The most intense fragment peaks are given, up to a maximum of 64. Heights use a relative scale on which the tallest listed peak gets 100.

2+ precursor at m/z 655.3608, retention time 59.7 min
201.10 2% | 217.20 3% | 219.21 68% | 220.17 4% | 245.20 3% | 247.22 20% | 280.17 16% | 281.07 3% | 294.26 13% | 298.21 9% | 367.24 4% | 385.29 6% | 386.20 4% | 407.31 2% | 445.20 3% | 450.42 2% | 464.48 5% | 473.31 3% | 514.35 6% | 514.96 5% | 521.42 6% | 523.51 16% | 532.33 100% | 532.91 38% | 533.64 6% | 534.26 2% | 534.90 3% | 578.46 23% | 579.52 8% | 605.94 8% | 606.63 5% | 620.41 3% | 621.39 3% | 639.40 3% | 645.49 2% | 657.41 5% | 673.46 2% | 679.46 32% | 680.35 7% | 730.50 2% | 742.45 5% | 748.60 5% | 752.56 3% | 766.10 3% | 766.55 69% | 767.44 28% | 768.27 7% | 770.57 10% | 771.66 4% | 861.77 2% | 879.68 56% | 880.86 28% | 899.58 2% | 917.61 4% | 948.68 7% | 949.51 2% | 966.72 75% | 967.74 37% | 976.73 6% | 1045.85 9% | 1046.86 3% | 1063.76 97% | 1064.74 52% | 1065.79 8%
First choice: VFPSLSTGGGIFK
Assignment confidence: firm
Modifications: none
Matched intensity: 78%
Observed mass: 1308.707 Da
Assignments:
201.10 2% <?> | 217.20 3% <?> | 219.21 68% <a2> | 220.17 4% <?> | 245.20 3% <?> | 247.22 20% <b2> | 280.17 16% <?> | 281.07 3% <?> | 294.26 13% <y2> | 298.21 9% <?> | 367.24 4% <?> | 385.29 6% <?> | 386.20 4% <?> | 407.31 2% <y3> | 445.20 3% <?> | 450.42 2% <?> | 464.48 5% <y4> | 473.31 3% <?> | 514.35 6% <?> | 514.96 5% <?> | 521.42 6% <y5> | 523.51 16% <y11-H2O++> | 532.33 100% <y11++> | 532.91 38% <?> | 533.64 6% <?> | 534.26 2% <?> | 534.90 3% <?> | 578.46 23% <y6> | 579.52 8% <y6 13C> | 605.94 8% <y12++> | 606.63 5% <?> | 620.41 3% <?> | 621.39 3% <?> | 639.40 3% <?> | 645.49 2% <?> | 657.41 5% <?> | 673.46 2% <?> | 679.46 32% <y7> | 680.35 7% <y7 13C> | 730.50 2% <?> | 742.45 5% <?> | 748.60 5% <y8-H2O> | 752.56 3% <?> | 766.10 3% <?> | 766.55 69% <y8> | 767.44 28% <y8 13C> | 768.27 7% <?> | 770.57 10% <?> | 771.66 4% <?> | 861.77 2% <?> | 879.68 56% <y9> | 880.86 28% <y9 13C> | 899.58 2% <?> | 917.61 4% <?> | 948.68 7% <y10-H2O> | 949.51 2% <y10-H2O 13C> | 966.72 75% <y10> | 967.74 37% <y10 13C> | 976.73 6% <?> | 1045.85 9% <?> | 1046.86 3% <?> | 1063.76 97% <y11> | 1064.74 52% <y11 13C> | 1065.79 8% <?>

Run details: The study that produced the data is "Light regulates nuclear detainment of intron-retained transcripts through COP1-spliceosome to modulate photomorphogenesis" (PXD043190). The sample comes from Arabidopsis thaliana. Experimental condition: genotype: DCS4 overexpression (Flag tag); treatment: immunoprecipitation bait DCS4 (Flag tag). Peptides were produced with trypsin as the protease. Tandem mass spectra were obtained on Orbitrap Fusion by means of HCD fragmentation. Fragment m/z values are accurate only to about 0.5.